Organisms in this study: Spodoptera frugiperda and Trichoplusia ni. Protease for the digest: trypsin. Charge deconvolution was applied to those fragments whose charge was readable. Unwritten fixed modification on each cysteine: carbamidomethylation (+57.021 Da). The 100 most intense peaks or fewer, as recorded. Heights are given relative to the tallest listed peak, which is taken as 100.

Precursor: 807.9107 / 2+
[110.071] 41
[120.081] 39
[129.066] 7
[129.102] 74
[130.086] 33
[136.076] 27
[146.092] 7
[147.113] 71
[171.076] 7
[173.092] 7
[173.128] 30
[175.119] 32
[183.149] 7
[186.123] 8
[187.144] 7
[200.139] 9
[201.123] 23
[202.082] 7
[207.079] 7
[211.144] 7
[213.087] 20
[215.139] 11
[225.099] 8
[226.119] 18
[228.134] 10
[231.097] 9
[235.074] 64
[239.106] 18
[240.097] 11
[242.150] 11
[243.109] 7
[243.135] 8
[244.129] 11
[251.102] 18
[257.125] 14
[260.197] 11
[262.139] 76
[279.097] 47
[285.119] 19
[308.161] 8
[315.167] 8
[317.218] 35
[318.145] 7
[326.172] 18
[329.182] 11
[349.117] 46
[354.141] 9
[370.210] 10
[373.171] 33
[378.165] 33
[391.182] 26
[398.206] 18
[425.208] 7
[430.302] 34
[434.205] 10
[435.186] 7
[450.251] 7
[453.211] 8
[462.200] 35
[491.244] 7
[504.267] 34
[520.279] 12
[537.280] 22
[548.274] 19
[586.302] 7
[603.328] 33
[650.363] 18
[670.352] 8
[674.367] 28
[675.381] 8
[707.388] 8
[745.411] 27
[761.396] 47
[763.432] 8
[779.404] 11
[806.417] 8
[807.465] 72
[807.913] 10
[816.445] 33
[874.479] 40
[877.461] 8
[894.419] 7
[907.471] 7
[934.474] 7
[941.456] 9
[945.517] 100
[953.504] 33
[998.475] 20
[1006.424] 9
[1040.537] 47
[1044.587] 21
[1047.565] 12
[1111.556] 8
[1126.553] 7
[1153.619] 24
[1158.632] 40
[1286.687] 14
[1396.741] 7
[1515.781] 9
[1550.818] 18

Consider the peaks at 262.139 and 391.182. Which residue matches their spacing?
Subtraction gives 129.043, which matches the residue mass of glutamate (E) (129.043).

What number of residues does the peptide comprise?
Length: 15 residues.

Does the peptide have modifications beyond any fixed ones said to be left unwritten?
Yes. Modification(s): oxidation on M1.

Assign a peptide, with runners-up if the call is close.
M(+15.99)SNLLSHAAGILEDK
Probability: 99%
Alternative assignments: n/a

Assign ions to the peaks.
  262.14 y2
  129.10 y1-18
  147.11 y1
  235.07 b2
  1040.54 y10
  349.12 b3
  110.07 immonium H
  462.20 b4
  504.27 y4
  130.09 y1-17
  816.45 y8
  373.17 y3-18
  953.50 y9
  674.37 y6
  745.41 y7
  391.18 y3
  1153.62 y11
  998.48 b10
  285.12 b3-64
  244.13 y2-18
  242.15 AGI internal
  434.21 a4
  807.91 parent(2+)
  941.46 b9
  1111.56 b11
  806.42 b8-64
  315.17 SNL internal
  171.08 b2-64
  207.08 a2
  934.47 b10-64